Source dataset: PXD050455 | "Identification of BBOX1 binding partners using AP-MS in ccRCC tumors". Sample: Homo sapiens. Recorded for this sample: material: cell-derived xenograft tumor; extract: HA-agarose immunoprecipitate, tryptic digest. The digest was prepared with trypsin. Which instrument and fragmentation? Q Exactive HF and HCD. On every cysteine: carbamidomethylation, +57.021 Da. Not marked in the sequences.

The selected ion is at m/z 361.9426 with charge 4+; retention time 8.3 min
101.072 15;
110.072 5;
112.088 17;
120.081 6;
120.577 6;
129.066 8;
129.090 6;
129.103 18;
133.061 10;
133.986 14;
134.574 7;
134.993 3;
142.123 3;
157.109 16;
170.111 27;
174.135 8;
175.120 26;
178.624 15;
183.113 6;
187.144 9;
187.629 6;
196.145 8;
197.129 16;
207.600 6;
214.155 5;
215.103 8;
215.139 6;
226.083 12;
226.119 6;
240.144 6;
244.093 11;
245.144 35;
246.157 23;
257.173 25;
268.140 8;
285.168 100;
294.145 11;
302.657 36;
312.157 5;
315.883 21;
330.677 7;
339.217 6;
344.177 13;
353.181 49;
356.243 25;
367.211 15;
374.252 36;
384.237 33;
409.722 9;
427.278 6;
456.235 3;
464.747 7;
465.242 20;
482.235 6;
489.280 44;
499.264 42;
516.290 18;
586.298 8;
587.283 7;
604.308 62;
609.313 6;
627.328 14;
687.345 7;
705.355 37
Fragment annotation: 175.120 -> y1 +R | 246.157 -> y2 +A | 374.252 -> y3 +K | 187.629 -> y3(2+) | 489.280 -> y4 +D | 245.144 -> y4(2+) | 604.308 -> y5 +N(deam) | 302.657 -> y5(2+) | 705.355 -> y6 +T | 353.181 -> y6(2+) | 409.722 -> y7(2+) +L | 285.168 -> b2 +RQ | 384.237 -> b3 +V | 499.264 -> b4 +D | 627.328 -> b5 +Q | 157.109 -> y1-18 | 586.298 -> y5-18 | 587.283 -> y5-17 | 294.145 -> y5-17(2+) | 687.345 -> y6-18 | 344.177 -> y6-18(2+) | 464.747 -> y8-18(2+) | 465.242 -> y8-17(2+) | 268.140 -> b2-17 | 134.574 -> b2-17(2+) | 367.211 -> b3-17 | 482.235 -> b4-17 | 609.313 -> b5-18 | 257.173 -> a2 | 356.243 -> a3 | 187.144 -> LT-28 internal | 197.129 -> LT-18 internal | 215.103 -> VD internal | 215.139 -> LT internal | 244.093 -> DQ internal | 101.072 -> Imm-Q | 112.088 -> Imm-R-17
Assignment: RQVDQLTN(deam)DKAR - 99%
PTMs: deamidation on N8; Calculated monoisotopic mass: 1443.7430 Da; Error: -1.2 ppm; Matched intensity: 77%; Bond coverage: 10 of 11; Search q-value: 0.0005; Source protein: Vimentin (VIM, P08670); Location: 159-170; Species: Homo sapiens; Residues the ladder does not order: R1-Q2